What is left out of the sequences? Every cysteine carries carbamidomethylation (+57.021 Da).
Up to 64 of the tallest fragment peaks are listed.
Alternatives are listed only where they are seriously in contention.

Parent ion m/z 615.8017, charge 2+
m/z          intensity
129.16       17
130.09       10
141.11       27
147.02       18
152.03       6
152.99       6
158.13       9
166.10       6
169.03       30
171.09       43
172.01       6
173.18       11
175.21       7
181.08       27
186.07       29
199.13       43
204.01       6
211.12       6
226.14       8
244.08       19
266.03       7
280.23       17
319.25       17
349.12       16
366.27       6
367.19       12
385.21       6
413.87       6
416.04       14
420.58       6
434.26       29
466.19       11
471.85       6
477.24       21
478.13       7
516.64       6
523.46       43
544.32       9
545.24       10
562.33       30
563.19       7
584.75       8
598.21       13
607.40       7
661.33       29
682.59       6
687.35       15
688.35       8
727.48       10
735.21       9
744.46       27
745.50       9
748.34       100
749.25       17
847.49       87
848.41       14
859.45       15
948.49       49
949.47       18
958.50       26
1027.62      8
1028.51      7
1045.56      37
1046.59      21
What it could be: {"ANPTVSVQDGDK": 0.99}
Elemental formula: C50H83N15O21 | Calculated mass: 1229.5888 Da | Error: +0.0 ppm | Explained intensity: 58% | Bonds covered: 9 of 11 | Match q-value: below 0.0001 | Species: Mycolicibacterium smegmatis | Residues whose order the peaks leave open: A1-N2, G10-D11
Peak annotations:
- 147.02: y(1)
- 319.25: y(3)
- 434.26: y(4)
- 562.33: y(5)
- 661.33: y(6)
- 748.34: y(7)
- 847.49: y(8)
- 948.49: y(9)
- 1045.56: y(10)
- 523.46: y(10)²⁺
- 186.07: b(2)
- 129.16: y(1)-H2O
- 244.08: y(2)-H2O
- 544.32: y(5)-H2O
- 545.24: y(5)-NH3
- 169.03: b(2)-NH3
- 266.03: b(3)-NH3
- 366.27: b(4)-H2O
- 367.19: b(4)-NH3
- 466.19: b(5)-NH3
- 158.13: a(2)
- 563.19: y(5) iso1
- 749.25: y(7) iso1
- 848.41: y(8) iso1
- 949.47: y(9) iso1
- 1046.59: y(10) iso1

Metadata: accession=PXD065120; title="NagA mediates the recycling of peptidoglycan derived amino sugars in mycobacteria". The biological material was derived from Mycolicibacterium smegmatis. Recorded for this sample: material: whole cells; medium: Middlebrook 7H9; time: mid-exponential phase (OD600 0.8); genotype: wild type. The enzyme used for digestion was trypsin. Tandem mass spectra were obtained on Orbitrap Fusion. Fragment masses are of low resolution, good to about 0.5 m/z.